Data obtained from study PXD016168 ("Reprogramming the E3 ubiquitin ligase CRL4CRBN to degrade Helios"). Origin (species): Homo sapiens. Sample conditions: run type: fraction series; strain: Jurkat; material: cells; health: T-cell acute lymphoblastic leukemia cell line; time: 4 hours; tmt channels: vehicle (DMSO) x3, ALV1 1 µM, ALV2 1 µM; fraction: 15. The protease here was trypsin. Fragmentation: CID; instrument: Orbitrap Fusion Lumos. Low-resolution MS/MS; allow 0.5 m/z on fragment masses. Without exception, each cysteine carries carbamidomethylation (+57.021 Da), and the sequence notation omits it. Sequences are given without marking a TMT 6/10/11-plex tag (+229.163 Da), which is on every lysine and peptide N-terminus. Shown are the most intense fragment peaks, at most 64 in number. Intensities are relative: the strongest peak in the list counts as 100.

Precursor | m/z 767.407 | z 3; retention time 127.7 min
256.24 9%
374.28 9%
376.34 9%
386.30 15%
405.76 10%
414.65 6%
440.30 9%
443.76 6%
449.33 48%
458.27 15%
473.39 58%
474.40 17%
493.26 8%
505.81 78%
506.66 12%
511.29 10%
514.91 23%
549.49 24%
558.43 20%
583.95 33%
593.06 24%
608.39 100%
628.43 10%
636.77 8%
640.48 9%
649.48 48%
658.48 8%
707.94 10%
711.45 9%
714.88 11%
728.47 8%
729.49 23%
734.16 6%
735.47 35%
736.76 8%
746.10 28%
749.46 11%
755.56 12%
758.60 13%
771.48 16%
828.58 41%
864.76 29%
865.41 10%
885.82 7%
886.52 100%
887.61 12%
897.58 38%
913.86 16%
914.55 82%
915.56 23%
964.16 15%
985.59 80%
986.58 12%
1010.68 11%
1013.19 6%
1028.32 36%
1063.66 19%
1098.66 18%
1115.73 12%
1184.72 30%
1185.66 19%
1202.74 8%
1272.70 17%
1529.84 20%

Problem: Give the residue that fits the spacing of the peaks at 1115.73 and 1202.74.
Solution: Spacing 87.01 -> serine (S), residue mass 87.03.

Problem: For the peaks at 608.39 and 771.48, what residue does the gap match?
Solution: The distance between the peaks is 163.09, which fits the residue mass of tyrosine (Y), 163.06.

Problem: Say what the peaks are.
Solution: y4^2+ = 256.24; y3 = 374.28; y6^2+ = 386.30; b6^2+ = 414.65; y7^2+ = 443.76; b7^2+ = 458.27; y4 = 511.29; b8^2+ = 514.91; b9-18^2+ = 549.49; b9^2+ or y15^3+ = 558.43; b10-18^2+ = 593.06; y5 = 608.39; b4 = 628.43; y11^2+ = 636.77; b11-18^2+ = 649.48; b11^2+ = 658.48; b12^2+ = 707.94; b5-18 = 711.45; b5 = 729.49; y13^2+ = 736.76; y6 = 771.48; b6 = 828.58; y7 = 886.52; b7-18 = 897.58; b16^2+ = 964.16; y8 = 985.59; y8 isotope = 986.58; b8-18 = 1010.68; b17^2+ = 1028.32; b18^2+ = 1063.66; y9 = 1098.66; b9 = 1115.73; b10-18 = 1184.72; b10 = 1202.74; y11 = 1272.70; b13 = 1529.84

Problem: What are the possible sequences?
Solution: PTEATVSLSSLVDYPHQAR [99%]